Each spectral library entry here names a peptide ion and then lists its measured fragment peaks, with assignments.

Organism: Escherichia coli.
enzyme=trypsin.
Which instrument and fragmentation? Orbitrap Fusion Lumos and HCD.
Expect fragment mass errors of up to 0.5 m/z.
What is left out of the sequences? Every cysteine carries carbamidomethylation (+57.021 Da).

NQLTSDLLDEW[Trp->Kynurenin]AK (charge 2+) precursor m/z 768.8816
110.26	25
115.25	19
120.16	33
129.27	100 y1-H2O+
130.25	24
132.15	48
136.22	43
147.19	22 y1+
169.22	28
171.17	20
173.30	17
175.21	31
183.22	24
185.18	21
186.18	21
187.21	21
197.19	27
198.23	17
199.23	32
200.18	17
201.17	21 y2-NH3+
209.17	23
211.20	18
214.25	17
215.28	30 a2+
218.23	20 y2+
226.20	65 b2-NH3+
227.20	31
229.20	18
240.25	17
242.26	19
243.22	81 b2+
244.19	22
283.19	41
284.25	20
298.18	18
310.24	16
311.25	19
315.24	20
316.24	17
326.20	28
338.24	17 b3-H2O+
339.21	20 b3-NH3+
354.22	37
355.20	24
356.24	29 b3+
357.20	16
371.22	19
372.23	26
389.20	16
391.23	20 y3-NH3+
408.28	23 y3+
417.22	18
422.24	16
502.33	17
537.29	25 y4+
538.32	22
652.35	21 y5+
653.31	16
727.39	23
752.39	20
1070.47	19
1080.51	17 y9+
1181.50	21 y10+
Conf.: 90%